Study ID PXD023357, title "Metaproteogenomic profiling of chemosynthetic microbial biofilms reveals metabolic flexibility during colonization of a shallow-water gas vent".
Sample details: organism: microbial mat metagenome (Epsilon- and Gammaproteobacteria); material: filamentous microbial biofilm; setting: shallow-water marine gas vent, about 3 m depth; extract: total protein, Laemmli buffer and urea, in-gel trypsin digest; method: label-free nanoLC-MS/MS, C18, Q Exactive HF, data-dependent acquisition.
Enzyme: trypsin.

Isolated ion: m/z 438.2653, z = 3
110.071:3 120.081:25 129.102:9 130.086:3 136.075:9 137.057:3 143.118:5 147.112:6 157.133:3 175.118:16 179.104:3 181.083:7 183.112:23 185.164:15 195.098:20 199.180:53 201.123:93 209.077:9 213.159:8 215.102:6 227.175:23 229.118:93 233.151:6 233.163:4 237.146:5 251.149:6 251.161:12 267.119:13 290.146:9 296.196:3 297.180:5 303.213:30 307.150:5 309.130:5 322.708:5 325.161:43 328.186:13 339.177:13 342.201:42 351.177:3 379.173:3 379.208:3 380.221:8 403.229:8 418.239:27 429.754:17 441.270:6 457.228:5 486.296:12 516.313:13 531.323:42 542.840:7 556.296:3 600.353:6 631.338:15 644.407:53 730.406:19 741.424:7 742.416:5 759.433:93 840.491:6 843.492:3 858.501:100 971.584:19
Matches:
  IDLIVDLIDRK (99%)
Mods: none
Elemental formula: C59H105N15O18
Bond coverage: 10 of 10
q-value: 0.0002
Neutral mass: 1311.774 Da
Order not shown by the fragments: none
Fragment ions: 129.102 y1-H2O, 130.086 y1-NH3, 147.112 y1, 185.164 int. IV-CO, 199.180 int. LI-CO, 201.123 a2, 213.159 int. IV, 215.102 int. VD, 227.175 int. LI, 229.118 b2, 303.213 y2, 322.708 y5++, 328.186 int. IVD, 342.201 b3, 380.221 y6++, 418.239 y3, 429.754 y7++, 441.270 int. DLIV, 457.228 int. DLID, 486.296 y8++, 531.323 y4, 542.840 y9++, 600.353 y10++, 644.407 y5, 741.424 y6-H2O, 759.433 y6, 840.491 y7-H2O, 858.501 y7, 971.584 y8